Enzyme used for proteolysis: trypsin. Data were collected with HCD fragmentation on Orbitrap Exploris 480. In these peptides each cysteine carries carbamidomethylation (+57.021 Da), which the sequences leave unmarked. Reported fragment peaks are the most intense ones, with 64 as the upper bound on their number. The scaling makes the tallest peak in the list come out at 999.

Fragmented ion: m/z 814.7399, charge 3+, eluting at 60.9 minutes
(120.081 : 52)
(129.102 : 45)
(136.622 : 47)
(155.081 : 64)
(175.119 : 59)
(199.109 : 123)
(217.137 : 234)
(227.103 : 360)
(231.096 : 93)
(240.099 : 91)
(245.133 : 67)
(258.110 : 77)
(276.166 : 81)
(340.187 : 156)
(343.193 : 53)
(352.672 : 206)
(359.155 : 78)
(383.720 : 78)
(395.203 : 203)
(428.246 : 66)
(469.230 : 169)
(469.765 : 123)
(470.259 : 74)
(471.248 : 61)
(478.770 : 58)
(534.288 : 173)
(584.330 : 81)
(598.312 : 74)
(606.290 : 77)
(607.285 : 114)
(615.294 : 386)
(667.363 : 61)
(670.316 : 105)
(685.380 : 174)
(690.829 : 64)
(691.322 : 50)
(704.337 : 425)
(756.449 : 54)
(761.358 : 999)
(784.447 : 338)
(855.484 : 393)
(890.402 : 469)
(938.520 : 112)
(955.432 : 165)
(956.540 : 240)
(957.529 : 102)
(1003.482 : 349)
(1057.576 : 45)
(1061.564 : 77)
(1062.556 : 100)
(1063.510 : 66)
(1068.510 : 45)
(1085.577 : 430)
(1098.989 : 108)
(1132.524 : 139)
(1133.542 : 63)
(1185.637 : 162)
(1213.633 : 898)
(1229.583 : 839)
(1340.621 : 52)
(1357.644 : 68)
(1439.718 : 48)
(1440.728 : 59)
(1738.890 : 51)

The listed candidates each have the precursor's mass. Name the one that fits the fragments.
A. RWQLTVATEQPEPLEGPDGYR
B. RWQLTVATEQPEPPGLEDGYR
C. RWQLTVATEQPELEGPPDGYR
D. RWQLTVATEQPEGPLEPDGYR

C, that is, RWQLTVATEQPELEGPPDGYR. b and y ions that find a matching peak: 20 for A, 19 for B, 24 for C and 20 for D.

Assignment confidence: 0.99
Fragment assignments: 155.081 [int. GP], 175.119 [y1], 199.109 [int. PE-CO], 227.103 [int. PE], 231.096 [int. TE], 240.099 [int. EQ-H2O], 258.110 [int. EQ], 340.187 [int. PEL], 352.672 [y6^2], 359.155 [int. TEQ], 383.720 [b6-H2O^2], 395.203 [y3], 428.246 [b7^2], 469.230 [int. PELE], 469.765 [b8-H2O^2], 470.259 [b8-NH3^2], 471.248 [b3], 478.770 [b8^2], 534.288 [b9-H2O^2], 584.330 [b4], 598.312 [b10-H2O^2], 606.290 [y11-H2O^2], 607.285 [y5], 615.294 [y11^2], 667.363 [b5-H2O], 670.316 [y12-H2O^2], 685.380 [b5], 704.337 [y6], 756.449 [a6], 761.358 [y7], 784.447 [b6], 855.484 [b7], 890.402 [y8], 938.520 [b8-H2O], 956.540 [b8], 1003.482 [y9], 1057.576 [a9], 1085.577 [b9], 1132.524 [y10], 1185.637 [a10], 1213.633 [b10], 1229.583 [y11], 1340.621 [y12-NH3], 1357.644 [y12], 1439.718 [b12], 1440.728 [b12 13C], 1738.890 [b15]